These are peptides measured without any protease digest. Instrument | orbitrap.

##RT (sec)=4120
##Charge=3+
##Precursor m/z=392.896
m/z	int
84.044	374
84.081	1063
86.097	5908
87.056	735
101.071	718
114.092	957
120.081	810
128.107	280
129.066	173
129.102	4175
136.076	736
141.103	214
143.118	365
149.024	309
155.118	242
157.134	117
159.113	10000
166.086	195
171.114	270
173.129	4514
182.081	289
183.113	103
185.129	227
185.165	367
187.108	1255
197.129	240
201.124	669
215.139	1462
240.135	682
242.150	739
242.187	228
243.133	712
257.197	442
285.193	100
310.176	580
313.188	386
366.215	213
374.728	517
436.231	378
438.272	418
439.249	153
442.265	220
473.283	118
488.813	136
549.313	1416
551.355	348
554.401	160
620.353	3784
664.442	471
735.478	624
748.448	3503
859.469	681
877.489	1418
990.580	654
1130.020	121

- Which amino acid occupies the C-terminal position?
  Phenylalanine (F)

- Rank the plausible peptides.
  SVIEKALRNF
Estimated confidence: 99%

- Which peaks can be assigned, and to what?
  Imm-E-H2O 84.044, Imm-K-NH3 84.081, Imm-L/I 86.097, Imm-N 87.056, Imm-F 120.081, int AL-CO 157.134, a2 159.113, y1 166.086, int AL 185.129, b2 187.108, int IE-CO 215.139, int IE 243.133, y6-NH3²⁺ 366.215, y6²⁺ 374.728, y3 436.231, y7²⁺ 439.249, int IEKA 442.265, y4 549.313, y5 620.353, y6 748.448, y7 877.489, y8 990.580

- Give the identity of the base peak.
  The m/z 159.113 peak is a2, meaning the first 2 residues (SV), charge 1+, minus CO.

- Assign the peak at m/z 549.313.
  The peak at m/z 549.313 is the ion y4, which here means the last 4 residues (LRNF), charge 1+.

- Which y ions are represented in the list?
  y1, y3, y4, y5, y6, y7 and y8.